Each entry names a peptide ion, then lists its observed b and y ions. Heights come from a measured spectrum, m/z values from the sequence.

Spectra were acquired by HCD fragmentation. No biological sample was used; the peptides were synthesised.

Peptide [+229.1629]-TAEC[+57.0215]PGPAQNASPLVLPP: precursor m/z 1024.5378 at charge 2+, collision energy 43
213.1234 / 999 y2,
691.3282 / 450 b4,
845.4025 / 360 b6,
531.2976 / 280 b3,
116.0706 / 170 y1,
1013.4924 / 140 b8,
402.2550 / 100 b2,
331.2179 / 90 b1,
1255.5939 / 80 b10,
1141.5509 / 70 b9,
1326.6310 / 40 b11,
788.3810 / 30 b5,
942.4553 / 30 b7,
1413.6630 / 30 b12

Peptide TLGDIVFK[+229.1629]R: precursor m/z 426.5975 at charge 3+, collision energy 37
532.3267 / 999 y7^2,
446.3025 / 669 y5^2,
175.1190 / 390 y1,
588.8687 / 140 y8^2,
503.8160 / 90 y6^2,
215.1390 / 80 b2,
389.7605 / 80 y4^2,
679.4453 / 70 y3,
778.5137 / 40 y4,
340.2263 / 30 y3^2

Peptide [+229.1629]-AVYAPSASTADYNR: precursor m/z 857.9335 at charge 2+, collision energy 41
301.2073 / 999 b1,
452.2252 / 799 y3,
400.2757 / 789 b2,
563.3391 / 639 b3,
634.3762 / 460 b4,
175.1190 / 360 y1,
1081.4908 / 230 y10,
1152.5280 / 90 y11,
1315.5913 / 90 y12,
289.1619 / 80 y2,
818.4610 / 70 b6,
567.2521 / 60 y4,
638.2892 / 50 y5,
1414.6598 / 50 y13,
826.3690 / 40 y7,
889.4981 / 40 b7,
897.4061 / 40 y8,
984.4381 / 40 y9,
739.3369 / 30 y6,
976.5301 / 20 b8,
1263.6418 / 20 b11

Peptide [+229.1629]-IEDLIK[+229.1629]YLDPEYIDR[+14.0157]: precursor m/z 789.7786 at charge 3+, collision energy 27
781.4657 / 999 b9^2,
806.4043 / 420 y6,
1090.1006 / 120 b14^2,
189.1346 / 110 y1,
891.0060 / 100 y12^2,
587.3238 / 70 b3,
723.9523 / 50 b8^2,
667.4102 / 40 b7^2,
894.5134 / 40 b11^2,
585.8785 / 30 b6^2,
777.9219 / 30 y10^2,
1013.0407 / 30 y14^2,
580.3090 / 20 y4,
976.0450 / 20 b12^2,
343.2543 / 10 b1,
921.4312 / 10 y7,
1197.5786 / 10 y9

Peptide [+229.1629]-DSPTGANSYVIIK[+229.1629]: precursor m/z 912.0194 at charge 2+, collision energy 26
376.2757 / 999 y1,
345.1971 / 669 b1,
432.2292 / 639 b2,
489.3598 / 589 y2,
602.4438 / 539 y3,
1447.7631 / 500 b12,
1334.6790 / 480 b11,
1221.5948 / 440 b10,
1391.8096 / 400 y11,
1478.8416 / 380 y12,
1122.5265 / 230 b9,
1065.6505 / 220 y7,
701.5123 / 210 y4,
758.3882 / 210 b6,
951.6076 / 190 y6,
630.3297 / 180 b4,
872.4312 / 180 b7,
864.5756 / 150 y5,
959.4631 / 140 b8,
1193.7091 / 140 y9,
696.4084 / 120 y11^2,
739.9244 / 110 y12^2,
687.3511 / 100 b5,
1136.6876 / 60 y8,
1294.7568 / 40 y10

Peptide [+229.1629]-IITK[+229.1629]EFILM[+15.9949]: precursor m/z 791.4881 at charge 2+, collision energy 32
652.4232 / 999 b7^2,
708.9651 / 999 b8^2,
595.8811 / 480 b6^2,
522.3469 / 170 b5^2,
343.2543 / 130 b1,
456.3383 / 70 b2,
279.1373 / 60 y2,
1239.7220 / 60 y8,
166.0532 / 50 y1,
1190.7549 / 50 b6,
1303.8390 / 50 b7,
457.8256 / 40 b4^2,
1043.6865 / 40 b5,
1126.6379 / 40 y7,
557.3860 / 30 b3,
1416.9231 / 20 b8,
914.6439 / 10 b4,
1025.5903 / 10 y6

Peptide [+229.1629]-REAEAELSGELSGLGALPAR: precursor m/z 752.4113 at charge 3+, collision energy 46
458.2403 / 999 b6^2,
175.1190 / 556 y1,
358.2004 / 556 b4^2,
584.3515 / 474 y6,
343.2088 / 443 y3,
841.4890 / 391 y9,
915.4733 / 360 b6,
715.3936 / 288 b4,
514.7823 / 268 b7^2,
754.4570 / 258 y8,
393.7190 / 247 b5^2,
651.3304 / 247 b10^2,
586.8091 / 206 b9^2,
558.2983 / 175 b8^2,
386.2713 / 144 b1,
456.2929 / 144 y4,
786.4307 / 134 b5,
527.3300 / 103 y5,
954.5731 / 103 y10,
697.4355 / 93 y7,
586.3510 / 62 b3,
258.1606 / 51 b2^2,
293.6791 / 51 b3^2,
1140.6372 / 51 y12,
1301.6534 / 51 b10,
193.6393 / 41 b1^2,
246.1561 / 41 y2,
1172.6108 / 41 b9,
1227.6692 / 41 y13,
707.8724 / 31 b11^2,
751.3884 / 31 b12^2,
1028.5574 / 31 b7,
1115.5895 / 31 b8,
900.4705 / 21 b16^2

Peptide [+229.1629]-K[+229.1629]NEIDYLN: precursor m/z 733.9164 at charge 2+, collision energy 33
529.8160 / 999 b5^2,
611.3476 / 430 b6^2,
667.8896 / 200 b7^2,
472.3025 / 60 b4^2,
1058.6246 / 40 b5,
133.0608 / 30 y1,
246.1448 / 30 y2,
830.5136 / 20 b3,
1221.6880 / 20 b6,
587.4281 / 10 b1

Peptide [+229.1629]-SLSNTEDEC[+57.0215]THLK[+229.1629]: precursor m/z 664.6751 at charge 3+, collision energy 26
376.2757 / 999 y1,
489.3598 / 859 y2,
508.7735 / 819 y6^2,
752.3328 / 779 b11^2,
976.4785 / 659 b7,
313.7130 / 609 y3^2,
808.8748 / 609 b12^2,
626.4187 / 599 y3,
444.2522 / 360 y5^2,
1105.5211 / 360 b8,
861.4515 / 350 b6,
566.2869 / 320 y7^2,
727.4664 / 300 y4,
364.2368 / 280 y4^2,
1366.5994 / 260 b10,
631.3613 / 130 b4,
732.4089 / 130 b5,
1265.5518 / 130 b9,
517.3184 / 120 b3,
887.4970 / 120 y5,
781.8696 / 90 y11^2,
430.2863 / 80 b2,
838.4116 / 60 y12^2,
1131.5665 / 60 y7,
317.2022 / 50 b1,
630.8082 / 40 y8^2,
681.3320 / 30 y9^2

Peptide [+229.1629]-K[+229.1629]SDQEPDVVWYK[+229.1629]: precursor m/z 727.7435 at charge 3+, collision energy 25
728.9060 / 999 b9^2,
395.2472 / 460 b3^2,
629.8376 / 430 b7^2,
725.4184 / 420 y3,
523.7978 / 380 b5^2,
539.3391 / 300 y2,
679.3718 / 280 b8^2,
376.2757 / 170 y1,
824.4868 / 170 y4,
923.5552 / 120 y5,
1135.6349 / 120 y7,
1046.5883 / 100 b5,
821.9457 / 50 b10^2,
459.2765 / 40 b4^2,
568.3211 / 40 y7^2,
572.3242 / 40 b6^2,
1392.7361 / 40 y9,
363.2128 / 30 y3^2,
789.4871 / 20 b3,
903.4774 / 20 b11^2,
1038.5822 / 20 y6,
294.2177 / 10 b1^2,
587.4281 / 10 b1,
1264.6775 / 10 y8,
1357.7363 / 10 b8

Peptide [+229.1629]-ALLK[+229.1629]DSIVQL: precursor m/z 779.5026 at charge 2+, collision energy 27
713.9553 / 999 b9^2,
649.9260 / 829 b8^2,
500.3338 / 539 b5^2,
600.3918 / 340 b7^2,
260.1605 / 80 y2,
301.2073 / 60 b1,
414.2914 / 60 b2,
359.2289 / 50 y3,
527.3754 / 50 b3,
543.8498 / 50 b6^2,
1199.7764 / 50 b7,
1298.8448 / 50 b8,
1031.6299 / 40 y7,
1144.7139 / 30 y8,
999.6603 / 20 b5,
1257.7980 / 20 y9,
559.3450 / 10 y5

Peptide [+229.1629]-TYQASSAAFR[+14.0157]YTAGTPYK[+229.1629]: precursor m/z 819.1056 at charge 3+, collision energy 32
636.3918 / 999 y3,
331.2179 / 509 b1,
376.2757 / 440 y1,
794.4610 / 420 y5,
1063.0494 / 400 y17^2,
917.4885 / 350 y15^2,
622.3398 / 330 b3,
881.9699 / 290 y14^2,
981.5178 / 270 y16^2,
1009.5152 / 250 b8,
910.4625 / 230 b15^2,
494.2812 / 220 b2,
663.8538 / 220 b10^2,
966.5458 / 210 y7,
1129.6091 / 200 y8,
865.4981 / 190 y6,
1156.5836 / 190 b9,
693.3769 / 180 b4,
318.6996 / 140 y3^2,
780.4089 / 130 b5,
838.4539 / 120 y13^2,
539.3391 / 90 y2,
795.9093 / 90 b12^2,
867.4410 / 90 b6,
938.4781 / 90 b7,
1040.5205 / 90 b17^2,
759.4193 / 80 y11^2,
745.3855 / 60 b11^2,
831.4279 / 60 b13^2,
859.9386 / 60 b14^2,
650.3666 / 50 y9^2,
723.9008 / 40 y10^2,
794.9379 / 40 y12^2